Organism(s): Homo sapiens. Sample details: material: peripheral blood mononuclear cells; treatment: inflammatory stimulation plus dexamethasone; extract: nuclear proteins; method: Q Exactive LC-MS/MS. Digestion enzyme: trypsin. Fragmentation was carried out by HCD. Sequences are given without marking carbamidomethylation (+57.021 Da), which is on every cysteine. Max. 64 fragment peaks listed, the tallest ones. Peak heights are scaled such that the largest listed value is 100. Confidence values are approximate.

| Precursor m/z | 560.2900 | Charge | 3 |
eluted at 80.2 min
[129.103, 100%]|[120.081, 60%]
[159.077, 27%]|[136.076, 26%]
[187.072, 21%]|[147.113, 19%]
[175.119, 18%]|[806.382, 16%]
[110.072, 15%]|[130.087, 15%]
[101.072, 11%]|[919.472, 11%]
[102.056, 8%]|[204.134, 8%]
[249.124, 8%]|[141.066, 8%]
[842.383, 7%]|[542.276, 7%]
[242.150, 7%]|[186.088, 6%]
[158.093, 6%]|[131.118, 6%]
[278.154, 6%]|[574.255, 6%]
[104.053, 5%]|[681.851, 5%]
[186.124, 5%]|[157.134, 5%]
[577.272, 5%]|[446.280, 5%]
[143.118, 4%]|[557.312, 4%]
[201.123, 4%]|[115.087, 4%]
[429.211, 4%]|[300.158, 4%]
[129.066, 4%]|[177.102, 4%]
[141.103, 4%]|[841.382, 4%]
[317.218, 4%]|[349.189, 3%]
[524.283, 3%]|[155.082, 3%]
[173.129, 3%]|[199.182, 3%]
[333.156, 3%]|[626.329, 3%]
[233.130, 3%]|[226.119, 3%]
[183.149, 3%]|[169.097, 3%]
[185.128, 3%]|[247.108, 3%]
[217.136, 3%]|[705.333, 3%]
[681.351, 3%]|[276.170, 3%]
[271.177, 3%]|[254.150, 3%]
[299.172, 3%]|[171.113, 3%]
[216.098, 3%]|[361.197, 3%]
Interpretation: DALQGFKITQNNAMK - very strong, 99%
Modified residues: none | Molecular formula: C72H119N21O23S | Precursor error: -1.6 ppm | Explained intensity: 58% | Bond coverage: 11 of 14 | Organism: Homo sapiens | Precursor neutral mass: 1677.848 Da
Fragment annotation: Q immonium at 101.072, M immonium at 104.053, F immonium at 120.081, y1-H2O at 129.103, y1-NH3 at 130.087, y1 at 147.113, a2 at 159.077, b2 at 187.072, y2 at 278.154, internal-LQG at 299.172, b3 at 300.158, internal-QGF at 333.156, y3 at 349.189, y9^2 at 524.283, y5 at 577.272, y11^2 at 626.329, y12-H2O^2 at 681.351, y12-NH3^2 at 681.851, y6 at 705.333, y7 at 806.382, y8 at 919.472